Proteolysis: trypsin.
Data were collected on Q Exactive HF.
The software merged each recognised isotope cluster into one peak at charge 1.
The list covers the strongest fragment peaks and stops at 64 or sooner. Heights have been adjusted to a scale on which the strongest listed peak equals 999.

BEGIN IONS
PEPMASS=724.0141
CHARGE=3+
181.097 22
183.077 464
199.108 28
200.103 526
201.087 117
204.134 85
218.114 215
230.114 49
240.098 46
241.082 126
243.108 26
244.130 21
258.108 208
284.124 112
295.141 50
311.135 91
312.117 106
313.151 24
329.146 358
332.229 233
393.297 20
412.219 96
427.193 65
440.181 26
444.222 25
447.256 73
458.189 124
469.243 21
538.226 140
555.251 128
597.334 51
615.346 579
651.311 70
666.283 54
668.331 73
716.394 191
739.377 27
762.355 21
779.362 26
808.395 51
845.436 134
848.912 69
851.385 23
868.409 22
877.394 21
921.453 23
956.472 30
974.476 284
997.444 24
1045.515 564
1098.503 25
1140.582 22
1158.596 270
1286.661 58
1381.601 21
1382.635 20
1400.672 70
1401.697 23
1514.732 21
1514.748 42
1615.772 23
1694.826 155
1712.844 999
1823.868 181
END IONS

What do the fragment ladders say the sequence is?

At charge 3+, a precursor m/z of 724.0141 gives a neutral mass of 2169.020 Da.

Reading the y ions from the C-terminus, with water plus a proton (19.018) as the start:
y2 204.134: +185.116 = a gap, perhaps G + K
y3 332.229: +128.095 = K
y4 447.256: +115.027 = D
y6 615.346: +168.090 = a gap, perhaps A + P
y7 716.394: +101.048 = T
y8 845.436: +129.042 = E
y9 974.476: +129.040 = E
y10 1045.515: +71.039 = A
y11 1158.596: +113.081 = L/I
y12 1286.661: +128.065 = Q
y14 1514.748: +228.087 = a gap, perhaps M + P, or N + N
y16 1712.844: +198.096 = a gap, perhaps P + T
From the last y ion to the intact peptide (MH+): 457.18 = a gap (residues unknown)

b series, read from the N-terminus, beginning at a proton (1.007):
b2 201.087: +200.080 = a gap, perhaps A + E
b3 329.146: +128.059 = Q
b4 458.189: +129.043 = E

Combined: <gap 200.080>QE<gap 198.096><gap 228.087>QLAEET<gap 168.090>DK<gap 185.116>. These steps give only the mass of each gap. L is written for L/I.

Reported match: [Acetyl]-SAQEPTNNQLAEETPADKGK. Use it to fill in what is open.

[Acetyl]-SA accounts for the 200.080 gap (calc. 200.080).
PT accounts for the 198.096 gap (calc. 198.100).
NN accounts for the 228.087 gap (calc. 228.086).
PA accounts for the 168.090 gap (calc. 168.090).
GK accounts for the 185.116 gap (calc. 185.116).
Total: 2169.019 Da calculated, 2169.020 Da from the precursor.

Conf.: 99%
Fragment ions:
  181.097 int PT-H2O
  183.077 b2-H2O
  199.108 int PT
  200.103 int AQ
  201.087 b2
  204.134 y2
  230.114 int QE-CO
  240.098 int QE-H2O
  243.108 int NQ
  244.130 int DK
  258.108 int QE
  284.124 int PAD
  295.141 int PTN-H2O
  311.135 b3-H2O
  312.117 b3-NH3
  313.151 int PTN
  329.146 b3
  332.229 y3
  412.219 int PADK
  427.193 int PTNN
  440.181 b4-H2O
  447.256 y4
  458.189 b4
  469.243 int PADKG
  555.251 int PTNNQ
  597.334 y6-H2O
  615.346 y6
  668.331 int PTNNQL
  716.394 y7
  808.395 y15++
  845.436 y8
  921.453 y17++
  956.472 y9-H2O
  974.476 y9
  1045.515 y10
  1140.582 y11-H2O
  1158.596 y11
  1286.661 y12
  1514.748 y14
  1694.826 y16-H2O
  1712.844 y16
  1823.868 y17-H2O